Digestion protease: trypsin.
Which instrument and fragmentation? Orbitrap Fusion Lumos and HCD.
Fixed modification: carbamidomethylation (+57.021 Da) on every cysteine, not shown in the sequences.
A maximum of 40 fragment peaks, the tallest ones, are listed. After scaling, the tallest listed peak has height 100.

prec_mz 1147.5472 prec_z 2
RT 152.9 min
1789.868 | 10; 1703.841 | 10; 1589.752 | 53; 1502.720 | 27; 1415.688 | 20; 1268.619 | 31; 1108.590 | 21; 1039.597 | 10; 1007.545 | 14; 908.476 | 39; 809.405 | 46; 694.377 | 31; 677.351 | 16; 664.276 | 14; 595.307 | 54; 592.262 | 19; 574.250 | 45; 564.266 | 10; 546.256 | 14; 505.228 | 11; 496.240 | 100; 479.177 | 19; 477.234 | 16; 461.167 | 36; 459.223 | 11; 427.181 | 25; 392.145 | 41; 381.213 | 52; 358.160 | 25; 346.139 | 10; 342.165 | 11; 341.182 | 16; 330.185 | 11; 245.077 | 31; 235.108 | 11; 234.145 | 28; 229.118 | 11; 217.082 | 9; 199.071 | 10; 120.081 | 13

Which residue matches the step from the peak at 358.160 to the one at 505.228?
Gap: 147.068 | Match: phenylalanine (F) | Residue mass: 147.068

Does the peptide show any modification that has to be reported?
Yes, specifically deamidation on N2 and deamidation on N17.

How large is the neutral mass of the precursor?
(m/z − 1.00728) × 2 = 2293.080 Da.

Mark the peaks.
- 120.081: F immonium
- 217.082: internal N(deam)E-CO
- 229.118: b2
- 234.145: y2
- 235.108: internal FS
- 245.077: internal N(deam)E
- 358.160: b3
- 381.213: y3
- 392.145: internal N(deam)EF
- 477.234: a4
- 479.177: internal N(deam)EFS
- 496.240: y4
- 505.228: b4
- 564.266: a5
- 574.250: b5-H2O
- 592.262: b5
- 595.307: y5
- 677.351: y6-NH3
- 694.377: y6
- 809.405: y7
- 908.476: y8
- 1007.545: y9
- 1108.590: y10
- 1268.619: y11
- 1415.688: y12
- 1502.720: y13
- 1589.752: y14
- 1789.868: y16

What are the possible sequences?
IN(deam)EFSISSFCTVVDVVN(deam)FSK
Chance of being right: 98%
Close rivals: nothing close